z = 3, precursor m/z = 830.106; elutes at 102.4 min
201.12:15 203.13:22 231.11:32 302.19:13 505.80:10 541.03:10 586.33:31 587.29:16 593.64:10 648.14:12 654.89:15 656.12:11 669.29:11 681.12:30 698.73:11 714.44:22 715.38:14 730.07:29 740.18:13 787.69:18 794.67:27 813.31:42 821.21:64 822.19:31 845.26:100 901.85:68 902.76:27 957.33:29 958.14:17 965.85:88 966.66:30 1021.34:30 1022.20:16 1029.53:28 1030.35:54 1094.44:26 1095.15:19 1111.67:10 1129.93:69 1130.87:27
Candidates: {"TEAEQQITEVFVLAERIEINR": "very likely"}
PTMs: none
Molecular formula: C108H178N30O37
Calculated monoisotopic mass: 2487.2969 Da
Matched intensity: 42%
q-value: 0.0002
Protein: Proliferation marker protein Ki-67 (MKI67, P46013)
Protein's organism: Homo sapiens
Order not shown by the fragments: T1-E2, E4-Q5, I7-T8, E9-R21
Fragment matches: 794.67 y13^2; 901.85 y15^2; 965.85 y16^2; 1094.44 y18^2; 1129.93 y19^2; 231.11 b2; 302.19 b3; 1111.67 b10-18; 203.13 a2; 730.07 y12^2 or y18^3; 845.26 y14^2 or b15^2

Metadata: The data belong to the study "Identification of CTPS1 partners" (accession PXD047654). Taxonomy: Homo sapiens. Sample conditions: strain: HEK293T; material: cells; extract: GFP-Trap immunoprecipitate, on-bead tryptic digest. The digestion used trypsin. MS instrument: Orbitrap Fusion | fragmentation: HCD. MS2 resolution: low (0.5 m/z tolerance).